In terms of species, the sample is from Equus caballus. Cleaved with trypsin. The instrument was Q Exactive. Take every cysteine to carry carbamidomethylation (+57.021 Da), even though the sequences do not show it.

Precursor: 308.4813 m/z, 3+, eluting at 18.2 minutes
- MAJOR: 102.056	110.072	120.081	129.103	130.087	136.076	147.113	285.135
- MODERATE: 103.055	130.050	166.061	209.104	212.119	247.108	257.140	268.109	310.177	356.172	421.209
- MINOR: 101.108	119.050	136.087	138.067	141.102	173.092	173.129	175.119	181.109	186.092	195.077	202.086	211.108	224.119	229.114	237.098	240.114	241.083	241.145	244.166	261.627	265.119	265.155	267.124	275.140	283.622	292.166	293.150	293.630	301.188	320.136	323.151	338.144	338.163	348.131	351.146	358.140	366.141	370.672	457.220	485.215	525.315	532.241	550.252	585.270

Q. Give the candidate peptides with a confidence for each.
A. FHAEEYK
Conf.: 98%
Competing matches: none

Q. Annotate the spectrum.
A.
101.108 → immonium K
102.056 → immonium E
110.072 → immonium H
120.081 → immonium F
129.103 → y(1)-H2O
130.087 → y(1)-NH3
136.076 → immonium Y
147.113 → y(1)
181.109 → internal-HA-CO
209.104 → internal-HA
211.108 → y(3)-H2O(2+)
257.140 → a(2)
267.124 → b(2)-H2O
285.135 → b(2)
292.166 → y(2)-H2O
293.150 → y(2)-NH3
310.177 → y(2)
320.136 → internal-HAE-H2O
338.144 → internal-HAE
338.163 → b(3)-H2O
356.172 → b(3)
421.209 → y(3)-H2O
457.220 → a(4)
485.215 → b(4)
550.252 → y(4)-H2O

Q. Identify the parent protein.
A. Albumin (ALB, P35747), residues 179 to 185.

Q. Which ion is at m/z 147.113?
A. Peak m/z 147.113 -> y(1): the last residue (K), charge 1+.